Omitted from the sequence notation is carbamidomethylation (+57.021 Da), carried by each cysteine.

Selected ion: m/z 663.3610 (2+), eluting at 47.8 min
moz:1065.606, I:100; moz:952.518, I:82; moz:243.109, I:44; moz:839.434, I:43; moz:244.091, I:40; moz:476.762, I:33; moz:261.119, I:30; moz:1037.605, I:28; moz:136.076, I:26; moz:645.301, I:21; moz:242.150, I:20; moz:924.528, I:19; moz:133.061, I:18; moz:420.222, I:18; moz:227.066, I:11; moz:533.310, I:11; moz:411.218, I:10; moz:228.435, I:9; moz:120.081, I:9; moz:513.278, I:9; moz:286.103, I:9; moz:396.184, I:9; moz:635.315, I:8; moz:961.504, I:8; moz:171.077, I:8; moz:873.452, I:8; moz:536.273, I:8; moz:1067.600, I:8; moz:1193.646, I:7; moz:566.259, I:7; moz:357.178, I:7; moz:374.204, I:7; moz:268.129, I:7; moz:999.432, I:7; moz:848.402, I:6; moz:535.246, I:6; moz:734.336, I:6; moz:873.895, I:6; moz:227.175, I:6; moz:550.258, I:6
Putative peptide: DQLRPTQLLQN - 99%
PTMs: none
Precursor mass error: -1.9 ppm
Explained intensity: 75%
Backbone bonds with an ion: 7 of 10
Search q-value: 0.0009
Neutral mass: 1324.707 Da
Peptide ends: one end was not made by the enzyme
Order not shown by the fragments: D1-Q2, P5-Q7
Peaks accounted for: y1 = 133.061, b2-NH3 = 227.066, LL internal = 227.175, QL internal = 242.150, y2-H2O = 243.109, b2 = 244.091, y2 = 261.119, b3 = 357.178, y3 = 374.204, b7-H2O^2 = 411.218, b7^2 = 420.222, b8^2 = 476.762, b4 = 513.278, b9^2 = 533.310, b7 = 839.434, a8 = 924.528, b8 = 952.518, a9 = 1037.605, b9 = 1065.606, b10 = 1193.646

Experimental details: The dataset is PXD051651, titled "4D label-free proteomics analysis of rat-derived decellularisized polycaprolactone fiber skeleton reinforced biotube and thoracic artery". Origin (species): Rattus norvegicus. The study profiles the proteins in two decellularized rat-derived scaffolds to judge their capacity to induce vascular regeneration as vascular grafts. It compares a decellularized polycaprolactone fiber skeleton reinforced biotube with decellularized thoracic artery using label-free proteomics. Sample details: material: decellularized polycaprolactone fiber reinforced biotube. Cleavage enzyme: trypsin. Measured on Orbitrap Fusion (HCD).